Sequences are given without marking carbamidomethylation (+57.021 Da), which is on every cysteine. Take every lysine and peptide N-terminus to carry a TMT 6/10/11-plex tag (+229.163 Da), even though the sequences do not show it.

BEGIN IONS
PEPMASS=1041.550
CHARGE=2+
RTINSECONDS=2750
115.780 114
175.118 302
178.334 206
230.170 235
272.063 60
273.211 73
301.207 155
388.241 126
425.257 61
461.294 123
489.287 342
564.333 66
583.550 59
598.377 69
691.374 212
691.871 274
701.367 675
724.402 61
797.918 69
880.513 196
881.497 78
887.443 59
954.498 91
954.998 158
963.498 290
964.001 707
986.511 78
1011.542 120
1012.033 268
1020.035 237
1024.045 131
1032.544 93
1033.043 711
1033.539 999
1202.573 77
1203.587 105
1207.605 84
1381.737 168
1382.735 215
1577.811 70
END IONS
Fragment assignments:
y1 +R	175.118
y5	598.377
y8 +GPQ	880.513
y12	1381.737
y12^2	691.374
b1 +A	301.207
b2 +S	388.241
b3 +T	489.287
b5 +PD	701.367
b6 +W	887.443
b7 +V	986.511
b9 +SE	1202.573
b16^2	954.498
a1	273.211
a3	461.294
p-H2O^2	1032.544
p-NH3^2	1033.043
intact tag	230.170
y12^2+i	691.871
b16^2+i	954.998
p-NH3^2+i	1033.539
y12+i	1382.735
Top candidate: ASTPDWVSEGPQPGLRR
Conf.: confident, 99%
PTMs: only the fixed ones
Matched intensity: 66%
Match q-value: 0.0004
Source protein: Mitotic interactor and substrate of PLK1 (MISP, Q8IVT2)
Position in protein: 375-391
Protein's organism: Homo sapiens

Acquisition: The origin of the sample is Homo sapiens. Conditions of this sample: material: cultured cells. The proteins underwent trypsin digestion. Instrument and fragmentation method: Orbitrap Fusion Lumos, HCD.